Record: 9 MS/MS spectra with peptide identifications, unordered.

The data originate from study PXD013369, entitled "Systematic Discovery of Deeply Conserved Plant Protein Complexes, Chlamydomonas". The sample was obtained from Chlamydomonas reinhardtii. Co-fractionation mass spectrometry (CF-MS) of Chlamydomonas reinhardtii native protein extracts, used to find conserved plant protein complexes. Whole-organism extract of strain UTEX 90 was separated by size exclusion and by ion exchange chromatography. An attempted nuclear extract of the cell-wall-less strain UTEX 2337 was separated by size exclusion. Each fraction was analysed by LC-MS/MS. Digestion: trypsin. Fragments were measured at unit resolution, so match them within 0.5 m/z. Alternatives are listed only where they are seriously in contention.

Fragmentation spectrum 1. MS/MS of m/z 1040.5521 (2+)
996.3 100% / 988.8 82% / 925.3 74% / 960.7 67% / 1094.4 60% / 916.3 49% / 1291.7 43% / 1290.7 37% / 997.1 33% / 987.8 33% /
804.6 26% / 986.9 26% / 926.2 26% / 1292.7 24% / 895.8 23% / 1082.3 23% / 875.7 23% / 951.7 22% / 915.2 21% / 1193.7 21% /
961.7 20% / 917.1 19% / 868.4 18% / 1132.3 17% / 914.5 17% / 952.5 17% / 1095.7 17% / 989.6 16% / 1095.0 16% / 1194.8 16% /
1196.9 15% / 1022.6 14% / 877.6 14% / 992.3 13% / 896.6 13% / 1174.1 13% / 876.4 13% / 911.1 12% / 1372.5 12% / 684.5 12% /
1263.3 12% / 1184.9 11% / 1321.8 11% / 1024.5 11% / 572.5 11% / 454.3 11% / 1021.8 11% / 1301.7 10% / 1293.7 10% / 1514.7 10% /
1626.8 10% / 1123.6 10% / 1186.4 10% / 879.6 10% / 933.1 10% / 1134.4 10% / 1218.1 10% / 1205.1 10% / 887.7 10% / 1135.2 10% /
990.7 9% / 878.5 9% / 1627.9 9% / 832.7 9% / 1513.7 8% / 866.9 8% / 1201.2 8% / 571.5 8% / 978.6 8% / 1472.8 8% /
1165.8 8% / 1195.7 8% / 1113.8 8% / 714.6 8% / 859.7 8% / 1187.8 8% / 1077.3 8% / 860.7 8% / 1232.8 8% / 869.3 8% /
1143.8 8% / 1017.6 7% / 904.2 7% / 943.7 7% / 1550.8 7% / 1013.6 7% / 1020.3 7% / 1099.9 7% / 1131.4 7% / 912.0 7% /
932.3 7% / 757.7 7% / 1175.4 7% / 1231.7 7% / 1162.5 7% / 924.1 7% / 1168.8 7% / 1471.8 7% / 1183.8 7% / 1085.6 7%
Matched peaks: 996.3: b19^2+, 925.3: b17^2+, 960.7: b18^2+, 1094.4: b10, 1193.7: b11, 1194.8: b11 isotope, 1321.8: b12, 454.3: b4, 1626.8: y16, 879.6: b8, 887.7: y9, 1627.9: y16 isotope, 1550.8: b14, 1183.8: y12-18
Potential peptides:
#1 RLALPAEQSQVQTQQAVAAA [near certain, 99%]
Mods: none
Protein: Methionyl-tRNA formyltransferase, mitochondrial (CHLRE_12g560550v5, A0A2K3D5I7)
Protein positions: 380-399

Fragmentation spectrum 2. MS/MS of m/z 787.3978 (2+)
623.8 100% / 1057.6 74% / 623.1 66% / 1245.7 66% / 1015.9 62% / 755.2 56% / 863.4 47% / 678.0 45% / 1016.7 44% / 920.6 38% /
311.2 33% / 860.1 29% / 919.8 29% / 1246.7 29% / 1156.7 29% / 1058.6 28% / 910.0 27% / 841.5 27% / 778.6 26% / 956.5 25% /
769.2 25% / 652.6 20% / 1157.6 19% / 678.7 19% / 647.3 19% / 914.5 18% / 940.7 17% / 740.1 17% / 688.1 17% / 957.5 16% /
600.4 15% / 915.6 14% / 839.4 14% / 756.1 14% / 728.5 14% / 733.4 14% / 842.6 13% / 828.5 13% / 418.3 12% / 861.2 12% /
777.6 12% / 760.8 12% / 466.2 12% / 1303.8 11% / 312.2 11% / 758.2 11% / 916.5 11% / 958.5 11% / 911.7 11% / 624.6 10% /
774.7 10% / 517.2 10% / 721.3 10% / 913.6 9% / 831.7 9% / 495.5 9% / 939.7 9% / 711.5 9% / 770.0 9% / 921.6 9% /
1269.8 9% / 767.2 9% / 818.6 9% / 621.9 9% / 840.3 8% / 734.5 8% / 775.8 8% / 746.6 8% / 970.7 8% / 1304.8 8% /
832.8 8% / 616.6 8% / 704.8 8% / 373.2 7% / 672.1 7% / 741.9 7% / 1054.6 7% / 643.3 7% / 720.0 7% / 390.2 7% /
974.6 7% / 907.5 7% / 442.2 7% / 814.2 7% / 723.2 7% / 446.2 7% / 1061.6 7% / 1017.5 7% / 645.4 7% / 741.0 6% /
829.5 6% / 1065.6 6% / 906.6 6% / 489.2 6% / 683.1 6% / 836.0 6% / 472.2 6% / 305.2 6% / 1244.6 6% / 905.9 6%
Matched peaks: 1057.6: y10, 1156.7: y11, 1058.6: y10 isotope, 841.5: y8, 778.6: parent-18^2+, 956.5: y9, 652.6: y12^2+, 1157.6: y11 isotope, 688.1: y13^2+, 957.5: y9 isotope, 600.4: y6 or b7-18, 728.5: y7, 733.4: b8, 842.6: y8 isotope, 828.5: b9-18, 418.3: b5, 1303.8: y12, 517.2: b6, 1269.8: b13, 734.5: b8 isotope, 1304.8: y12 isotope, 390.2: a5, 974.6: b10, 442.2: y4, 1061.6: b11, 829.5: b9-18 isotope, 489.2: a6, 305.2: y3
Potential peptides:
#1 AGAAFVTDLQSAHGTK [near certain, 99%]
Mods: none
Protein: protein-tyrosine-phosphatase (CHLRE_07g316600v5, A0A2K3DIQ6)
Protein positions: 435-450

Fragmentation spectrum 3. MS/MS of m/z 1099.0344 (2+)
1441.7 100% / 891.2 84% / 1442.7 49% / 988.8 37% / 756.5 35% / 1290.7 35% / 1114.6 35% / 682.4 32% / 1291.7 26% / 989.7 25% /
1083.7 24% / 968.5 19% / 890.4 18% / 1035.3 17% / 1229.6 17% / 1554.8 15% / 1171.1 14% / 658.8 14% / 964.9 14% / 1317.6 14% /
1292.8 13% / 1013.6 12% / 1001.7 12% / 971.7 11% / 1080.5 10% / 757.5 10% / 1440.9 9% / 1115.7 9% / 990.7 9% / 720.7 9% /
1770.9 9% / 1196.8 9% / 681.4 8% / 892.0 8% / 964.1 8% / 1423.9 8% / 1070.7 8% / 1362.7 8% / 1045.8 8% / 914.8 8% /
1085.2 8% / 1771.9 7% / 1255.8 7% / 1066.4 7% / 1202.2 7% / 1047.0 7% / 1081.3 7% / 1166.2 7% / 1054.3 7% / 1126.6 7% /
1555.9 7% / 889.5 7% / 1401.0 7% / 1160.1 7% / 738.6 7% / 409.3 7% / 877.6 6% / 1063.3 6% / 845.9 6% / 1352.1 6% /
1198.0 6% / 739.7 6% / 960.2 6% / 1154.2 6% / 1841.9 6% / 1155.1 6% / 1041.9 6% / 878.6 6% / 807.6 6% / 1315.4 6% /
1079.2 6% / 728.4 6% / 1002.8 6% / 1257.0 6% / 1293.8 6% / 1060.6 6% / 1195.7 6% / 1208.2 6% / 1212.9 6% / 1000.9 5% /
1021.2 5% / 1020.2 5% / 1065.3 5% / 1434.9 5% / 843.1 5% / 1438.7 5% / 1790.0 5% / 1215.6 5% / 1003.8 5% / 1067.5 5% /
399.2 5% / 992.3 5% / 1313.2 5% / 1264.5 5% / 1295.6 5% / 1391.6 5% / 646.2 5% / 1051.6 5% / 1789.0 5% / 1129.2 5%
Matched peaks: 1441.7: y13, 1442.7: y13 isotope, 756.5: b7, 1114.6: y10, 1083.7: b10, 968.5: b9, 1035.3: y19^2+, 1229.6: y11, 1554.8: y14, 1013.6: y9, 757.5: b7 isotope, 1115.7: y10 isotope, 1770.9: y16 or b17-18, 1555.9: y14 isotope, 738.6: b7-18, 1841.9: y17, 1438.7: b14-17, 1790.0: b17 isotope, 1789.0: b17
Potential peptides:
#1 KKVASEIPDDTPSSFADFSR [near certain, 99%]
Mods: none
Protein: 38 kDa ribosome-associated protein (Rap38, Q6Y682)
Protein positions: 93-112

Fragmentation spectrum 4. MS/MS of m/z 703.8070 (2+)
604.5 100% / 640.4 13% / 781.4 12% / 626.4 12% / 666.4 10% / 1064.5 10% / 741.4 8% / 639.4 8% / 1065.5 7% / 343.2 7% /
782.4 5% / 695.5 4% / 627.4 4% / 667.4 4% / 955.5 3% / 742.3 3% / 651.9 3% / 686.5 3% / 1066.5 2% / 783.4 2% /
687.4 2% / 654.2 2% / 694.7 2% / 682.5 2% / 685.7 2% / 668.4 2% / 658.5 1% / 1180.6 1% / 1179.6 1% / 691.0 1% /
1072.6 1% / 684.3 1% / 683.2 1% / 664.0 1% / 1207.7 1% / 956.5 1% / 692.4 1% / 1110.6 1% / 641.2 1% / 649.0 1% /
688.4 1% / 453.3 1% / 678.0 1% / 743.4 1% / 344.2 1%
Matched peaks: 781.4: y6, 626.4: b6, 666.4: y5, 1064.5: y9, 741.4: b7, 1065.5: y9 isotope, 343.2: b3, 782.4: y6 isotope, 627.4: b6 isotope, 667.4: y5 isotope, 955.5: b9-18, 742.3: b7 isotope, 1072.6: b10
Potential peptides:
#1 ARDPADDMTVC[+57.0215]R [near certain, 99%]
Mods: carbamidomethylation on C11

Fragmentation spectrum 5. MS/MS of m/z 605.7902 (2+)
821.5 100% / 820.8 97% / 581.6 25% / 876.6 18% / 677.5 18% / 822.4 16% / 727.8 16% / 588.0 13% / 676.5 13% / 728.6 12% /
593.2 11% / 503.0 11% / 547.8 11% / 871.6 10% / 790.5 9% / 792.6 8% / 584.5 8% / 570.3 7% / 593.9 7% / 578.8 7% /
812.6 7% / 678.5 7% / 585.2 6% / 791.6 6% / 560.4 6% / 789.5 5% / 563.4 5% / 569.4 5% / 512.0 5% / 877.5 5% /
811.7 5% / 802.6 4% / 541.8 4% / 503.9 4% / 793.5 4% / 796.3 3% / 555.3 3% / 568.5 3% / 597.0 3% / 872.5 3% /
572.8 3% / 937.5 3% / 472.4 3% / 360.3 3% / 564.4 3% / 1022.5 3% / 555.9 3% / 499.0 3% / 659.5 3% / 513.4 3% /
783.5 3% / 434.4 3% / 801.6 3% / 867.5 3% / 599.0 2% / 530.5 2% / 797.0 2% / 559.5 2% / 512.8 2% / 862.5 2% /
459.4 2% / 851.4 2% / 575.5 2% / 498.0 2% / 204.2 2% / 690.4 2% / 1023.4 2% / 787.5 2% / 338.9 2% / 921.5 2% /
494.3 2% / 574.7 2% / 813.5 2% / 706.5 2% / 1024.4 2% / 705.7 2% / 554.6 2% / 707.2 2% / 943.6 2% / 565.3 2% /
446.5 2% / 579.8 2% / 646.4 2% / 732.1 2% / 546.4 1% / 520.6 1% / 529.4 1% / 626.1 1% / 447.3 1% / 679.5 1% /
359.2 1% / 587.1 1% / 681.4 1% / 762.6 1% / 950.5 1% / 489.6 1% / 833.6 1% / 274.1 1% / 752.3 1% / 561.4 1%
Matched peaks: 503.0: y9-18^2+, 790.5: y7, 791.6: y7 isotope, 360.3: y3, 1022.5: y9, 659.5: y6, 530.5: y5, 459.4: y4, 851.4: b8, 1023.4: y9 isotope
Potential peptides:
#1 TSTMMEAVVNK [very likely, 90%]
Mods: none
Protein: V-type proton ATPase subunit C (CHLRE_06g250250v5, A8HYU2)
Protein positions: 60-70

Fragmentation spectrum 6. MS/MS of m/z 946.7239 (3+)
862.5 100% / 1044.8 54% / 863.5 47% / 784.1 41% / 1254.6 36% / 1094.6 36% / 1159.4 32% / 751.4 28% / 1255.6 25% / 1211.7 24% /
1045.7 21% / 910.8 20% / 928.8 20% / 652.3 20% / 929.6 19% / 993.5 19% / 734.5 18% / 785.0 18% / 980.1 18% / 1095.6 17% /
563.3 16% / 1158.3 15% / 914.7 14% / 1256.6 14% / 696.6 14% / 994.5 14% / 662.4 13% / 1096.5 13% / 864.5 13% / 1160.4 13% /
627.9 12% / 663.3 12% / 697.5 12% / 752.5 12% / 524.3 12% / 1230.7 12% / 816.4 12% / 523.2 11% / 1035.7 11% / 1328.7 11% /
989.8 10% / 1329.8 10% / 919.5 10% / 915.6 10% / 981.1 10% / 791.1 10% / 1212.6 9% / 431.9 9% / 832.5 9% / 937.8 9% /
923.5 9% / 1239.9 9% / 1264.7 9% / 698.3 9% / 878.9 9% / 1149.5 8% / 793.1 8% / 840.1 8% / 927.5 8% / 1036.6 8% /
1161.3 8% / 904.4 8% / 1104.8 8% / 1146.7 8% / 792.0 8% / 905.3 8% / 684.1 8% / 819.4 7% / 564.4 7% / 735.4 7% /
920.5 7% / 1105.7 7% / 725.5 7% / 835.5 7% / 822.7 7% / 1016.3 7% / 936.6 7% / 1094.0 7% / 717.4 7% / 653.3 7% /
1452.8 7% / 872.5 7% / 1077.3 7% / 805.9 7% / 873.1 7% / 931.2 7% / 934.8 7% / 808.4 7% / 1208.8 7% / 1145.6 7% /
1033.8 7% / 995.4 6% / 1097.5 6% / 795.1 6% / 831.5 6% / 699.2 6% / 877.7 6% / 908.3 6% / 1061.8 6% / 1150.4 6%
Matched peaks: 862.5: y7, 1044.8: y18^2+, 863.5: y7 isotope, 784.1: b14-18^2+, 1254.6: y10, 1094.6: y9, 751.4: b6, 1255.6: y10 isotope, 652.3: y5 or b5, 993.5: y8, 734.5: b13-18^2+ or b6-17, 980.1: b17-18^2+, 1095.6: y9 isotope, 914.7: b16-18^2+, 994.5: y8 isotope, 627.9: y10^2+, 752.5: b6 isotope, 524.3: b4, 523.2: y4, 1035.7: y18-18^2+, 431.9: y7^2+, 923.5: b16^2+, 1239.9: y21^2+, 793.1: b14^2+, 936.6: b8, 873.1: b15^2+, 808.4: b7
Potential peptides:
#1 C[+57.0215]SLYQVGQC[+57.0215]C[+57.0215]AGTVC[+57.0215]TMPLEC[+57.0215]TSR [near certain, 99%]
Mods: carbamidomethylation on C1, carbamidomethylation on C9, carbamidomethylation on C10, carbamidomethylation on C15 and carbamidomethylation on C21
Protein: Dienelactone hydrolase domain-containing protein (CHLRE_06g258600v5, A0A2K3DMK7)
Protein positions: 38-61

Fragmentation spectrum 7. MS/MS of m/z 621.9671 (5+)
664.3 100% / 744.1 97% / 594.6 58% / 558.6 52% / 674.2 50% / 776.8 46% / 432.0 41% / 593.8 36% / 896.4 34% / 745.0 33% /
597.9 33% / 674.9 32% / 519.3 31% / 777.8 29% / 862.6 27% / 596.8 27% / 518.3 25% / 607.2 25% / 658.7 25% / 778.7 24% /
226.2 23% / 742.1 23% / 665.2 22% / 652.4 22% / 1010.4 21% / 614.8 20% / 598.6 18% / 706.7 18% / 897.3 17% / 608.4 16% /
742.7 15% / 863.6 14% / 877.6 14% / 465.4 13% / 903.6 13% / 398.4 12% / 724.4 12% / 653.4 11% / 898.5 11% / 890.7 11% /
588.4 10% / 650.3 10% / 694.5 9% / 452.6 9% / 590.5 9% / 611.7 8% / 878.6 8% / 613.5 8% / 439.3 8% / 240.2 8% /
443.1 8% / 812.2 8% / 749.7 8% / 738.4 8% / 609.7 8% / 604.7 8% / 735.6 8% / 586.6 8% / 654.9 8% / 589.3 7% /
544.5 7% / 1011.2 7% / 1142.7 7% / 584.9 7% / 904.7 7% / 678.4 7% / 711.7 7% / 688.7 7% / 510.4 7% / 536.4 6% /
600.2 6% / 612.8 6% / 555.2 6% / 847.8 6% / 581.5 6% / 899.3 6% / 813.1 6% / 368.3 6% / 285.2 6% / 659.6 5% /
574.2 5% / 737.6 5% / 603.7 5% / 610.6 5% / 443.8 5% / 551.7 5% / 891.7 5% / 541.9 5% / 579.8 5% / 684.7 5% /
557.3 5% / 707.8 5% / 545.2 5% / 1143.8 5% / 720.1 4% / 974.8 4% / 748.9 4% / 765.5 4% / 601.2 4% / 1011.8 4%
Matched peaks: 664.3: y21^3+ or y14^2+, 744.1: y24^3+, 594.6: b14^2+, 674.2: b23^3+, 776.8: y16^2+, 432.0: y9^2+, 896.4: y19^2+, 597.9: y19^3+, 519.3: b18^3+, 862.6: y9, 226.2: y2-18, 652.4: b8, 1010.4: b23^2+, 742.7: b17^2+, 863.6: y9 isotope, 877.6: b10, 398.4: y4, 653.4: b8 isotope, 890.7: b20^2+, 650.3: b22^3+, 694.5: y7, 878.6: b10 isotope, 439.3: b10^2+, 812.2: y17^2+, 510.4: b6, 581.5: b7, 285.2: b4, 765.5: y8
Potential peptides:
#1 AAAAKPAAPKPAAAKPAAPQPAAPKPAAPKPGPK [very likely, 90%]
Mods: none
Protein: Uncharacterized protein (CHLRE_06g285401v5, A0A2K3DPX1)
Protein positions: 144-177

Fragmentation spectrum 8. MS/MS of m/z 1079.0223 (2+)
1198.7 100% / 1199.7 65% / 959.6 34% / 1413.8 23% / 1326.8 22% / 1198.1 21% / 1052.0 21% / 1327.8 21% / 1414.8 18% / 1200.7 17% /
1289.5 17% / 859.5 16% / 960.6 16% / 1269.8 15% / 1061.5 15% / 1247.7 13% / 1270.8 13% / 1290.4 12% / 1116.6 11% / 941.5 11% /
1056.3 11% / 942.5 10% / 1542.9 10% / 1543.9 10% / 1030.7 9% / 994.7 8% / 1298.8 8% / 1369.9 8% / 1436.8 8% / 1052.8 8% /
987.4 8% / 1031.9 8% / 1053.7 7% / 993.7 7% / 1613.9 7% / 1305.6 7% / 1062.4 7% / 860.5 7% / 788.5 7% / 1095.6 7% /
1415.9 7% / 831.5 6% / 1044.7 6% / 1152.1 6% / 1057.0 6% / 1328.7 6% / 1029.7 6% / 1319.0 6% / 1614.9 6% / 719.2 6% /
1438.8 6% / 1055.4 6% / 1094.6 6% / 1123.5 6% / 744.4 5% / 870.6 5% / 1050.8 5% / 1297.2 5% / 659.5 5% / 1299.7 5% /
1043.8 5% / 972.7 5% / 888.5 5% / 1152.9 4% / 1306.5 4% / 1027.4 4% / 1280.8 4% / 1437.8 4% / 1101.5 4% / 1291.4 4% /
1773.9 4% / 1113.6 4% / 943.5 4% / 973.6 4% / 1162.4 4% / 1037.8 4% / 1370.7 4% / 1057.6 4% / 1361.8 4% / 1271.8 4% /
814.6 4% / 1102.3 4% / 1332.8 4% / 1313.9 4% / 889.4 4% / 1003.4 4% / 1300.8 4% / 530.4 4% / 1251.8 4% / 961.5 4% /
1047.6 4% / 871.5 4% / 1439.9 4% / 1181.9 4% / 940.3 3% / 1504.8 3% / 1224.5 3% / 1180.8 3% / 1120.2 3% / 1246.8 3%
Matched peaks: 1198.7: y10, 1199.7: y10 isotope, 959.6: b10, 1413.8: y13, 1326.8: y12, 1327.8: y12 isotope, 1414.8: y13 isotope, 859.5: y7, 960.6: b10 isotope, 1269.8: y11, 1270.8: y11 isotope, 941.5: b10-18, 1542.9: y14, 1543.9: y14 isotope, 1298.8: b13, 1613.9: y15, 788.5: y6, 831.5: b8, 1614.9: y15 isotope, 744.4: b7, 659.5: y5, 1299.7: b13 isotope, 972.7: y8, 888.5: b9, 1773.9: y16, 530.4: y4, 1251.8: y11-18, 1180.8: y10-18
Potential peptides:
#1 LAQAC[+57.0215]AESGAPEIAEELLER [near certain, 99%]
Mods: carbamidomethylation on C5
Protein: Uncharacterized protein (CHLRE_07g350950v5, A0A2K3DLC4)
Protein positions: 175-194

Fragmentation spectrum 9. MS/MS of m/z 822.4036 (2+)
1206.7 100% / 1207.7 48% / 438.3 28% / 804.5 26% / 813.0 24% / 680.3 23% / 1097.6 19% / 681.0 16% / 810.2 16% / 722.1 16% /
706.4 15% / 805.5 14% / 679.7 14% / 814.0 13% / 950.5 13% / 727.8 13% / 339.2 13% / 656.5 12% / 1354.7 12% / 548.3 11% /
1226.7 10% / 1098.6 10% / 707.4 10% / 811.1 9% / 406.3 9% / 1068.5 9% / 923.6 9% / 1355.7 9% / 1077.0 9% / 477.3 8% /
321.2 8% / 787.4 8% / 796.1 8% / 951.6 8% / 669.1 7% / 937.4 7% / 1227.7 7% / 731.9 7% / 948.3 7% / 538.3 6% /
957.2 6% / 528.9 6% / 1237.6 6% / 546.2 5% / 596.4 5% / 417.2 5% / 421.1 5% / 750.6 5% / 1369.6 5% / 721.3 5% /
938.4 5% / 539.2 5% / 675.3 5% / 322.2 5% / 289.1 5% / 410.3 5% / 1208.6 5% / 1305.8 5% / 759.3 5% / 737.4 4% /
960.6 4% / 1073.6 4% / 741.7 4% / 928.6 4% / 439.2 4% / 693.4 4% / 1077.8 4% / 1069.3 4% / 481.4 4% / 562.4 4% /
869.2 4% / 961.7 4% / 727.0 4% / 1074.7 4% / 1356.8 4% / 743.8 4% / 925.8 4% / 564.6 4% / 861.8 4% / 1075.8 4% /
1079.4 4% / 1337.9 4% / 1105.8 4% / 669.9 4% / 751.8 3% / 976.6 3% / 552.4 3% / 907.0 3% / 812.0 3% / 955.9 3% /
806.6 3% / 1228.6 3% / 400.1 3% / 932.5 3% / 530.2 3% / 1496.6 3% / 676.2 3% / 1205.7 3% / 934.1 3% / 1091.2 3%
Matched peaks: 1206.7: y11, 1207.7: y11 isotope, 438.3: b4, 722.1: y13^2+, 339.2: b3, 923.6: y8, 321.2: b3-18, 721.3: b7, 410.3: a4, 1305.8: y12, 552.4: y4, 1205.7: b12
Potential peptides:
#1 SNHVPADSNGLIYTR [very likely, 90%]
Mods: none
Protein: Desiccation-related protein PCC13-62 (CHLRE_01g033300v5, A8HQR8)
Protein positions: 251-265